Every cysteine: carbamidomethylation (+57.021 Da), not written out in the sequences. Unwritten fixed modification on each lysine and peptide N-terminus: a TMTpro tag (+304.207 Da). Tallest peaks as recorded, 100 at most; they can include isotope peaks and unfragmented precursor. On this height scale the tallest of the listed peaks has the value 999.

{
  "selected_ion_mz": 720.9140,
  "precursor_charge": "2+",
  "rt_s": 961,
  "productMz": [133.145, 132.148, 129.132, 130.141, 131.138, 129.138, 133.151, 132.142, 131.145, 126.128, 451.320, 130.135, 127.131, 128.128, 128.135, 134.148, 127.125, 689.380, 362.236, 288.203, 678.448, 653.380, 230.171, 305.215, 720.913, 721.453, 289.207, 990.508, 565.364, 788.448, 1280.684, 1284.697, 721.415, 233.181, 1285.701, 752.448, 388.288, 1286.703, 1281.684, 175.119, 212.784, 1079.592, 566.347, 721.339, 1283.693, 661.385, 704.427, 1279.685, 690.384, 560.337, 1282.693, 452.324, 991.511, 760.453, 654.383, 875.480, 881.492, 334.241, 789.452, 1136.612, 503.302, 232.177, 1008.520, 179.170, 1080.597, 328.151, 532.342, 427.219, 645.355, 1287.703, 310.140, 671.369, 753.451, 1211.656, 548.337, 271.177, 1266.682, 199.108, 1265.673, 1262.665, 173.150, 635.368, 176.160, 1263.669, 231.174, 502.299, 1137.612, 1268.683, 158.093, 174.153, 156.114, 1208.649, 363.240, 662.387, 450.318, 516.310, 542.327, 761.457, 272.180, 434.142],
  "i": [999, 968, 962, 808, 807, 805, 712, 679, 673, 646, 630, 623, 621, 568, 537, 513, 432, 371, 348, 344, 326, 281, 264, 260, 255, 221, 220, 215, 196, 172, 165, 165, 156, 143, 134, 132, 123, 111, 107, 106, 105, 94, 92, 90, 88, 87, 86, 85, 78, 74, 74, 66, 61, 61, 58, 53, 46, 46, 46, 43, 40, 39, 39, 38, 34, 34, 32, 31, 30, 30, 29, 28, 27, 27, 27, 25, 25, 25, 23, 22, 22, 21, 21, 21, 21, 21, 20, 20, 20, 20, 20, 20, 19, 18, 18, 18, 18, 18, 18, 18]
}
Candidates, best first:
1) GPTEVSDK (prob. 0.99)
Calculated monoisotopic mass: 1439.8117 Da
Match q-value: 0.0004
Source protein: UPF0729 protein C18orf32 homolog (B1WC88)
Protein positions: 62-69
Precursor neutral mass: 1439.813 Da
Order not shown by the fragments: P2-T3
Labelled peaks: 451.320 = y1 | 566.347 = y2 | 653.380 = y3 | 752.448 = y4 | 881.492 = y5 | 1079.592 = y7 | 362.236 = b1 | 560.337 = b3 | 689.380 = b4 | 788.448 = b5 | 875.480 = b6 | 990.508 = b7 | 548.337 = y2-H2O | 635.368 = y3-H2O | 542.327 = b3-H2O | 671.369 = b4-H2O | 334.241 = a1 | 532.342 = a3 | 661.385 = a4 | 760.453 = a5 | 720.913 = prec^2 | 199.108 = internal PT | 310.140 = internal PTE-H2O | 328.151 = internal PTE | 427.219 = internal PTEV | 305.215 = tag ion | 126.128 = tag reporter | 127.125 = tag reporter | 127.131 = tag reporter | 128.128 = tag reporter | 128.135 = tag reporter | 129.132 = tag reporter | 129.138 = tag reporter | 130.135 = tag reporter | 130.141 = tag reporter | 131.138 = tag reporter | 131.145 = tag reporter | 132.142 = tag reporter | 132.148 = tag reporter | 133.145 = tag reporter | 133.151 = tag reporter | 134.148 = tag reporter | 363.240 = b1 13C | 452.324 = y1 13C | 654.383 = y3 13C | 662.387 = a4 13C | 690.384 = b4 13C | 721.415 = prec^2 13C | 753.451 = y4 13C | 761.457 = a5 13C | 789.452 = b5 13C | 991.511 = b7 13C | 1080.597 = y7 13C

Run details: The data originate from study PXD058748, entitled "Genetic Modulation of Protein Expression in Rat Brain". This sample is of Rattus norvegicus origin. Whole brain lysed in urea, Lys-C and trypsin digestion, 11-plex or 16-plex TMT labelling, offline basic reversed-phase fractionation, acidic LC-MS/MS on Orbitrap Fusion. Protease used: trypsin. Fragmentation was carried out by HCD, with Orbitrap Fusion as the instrument.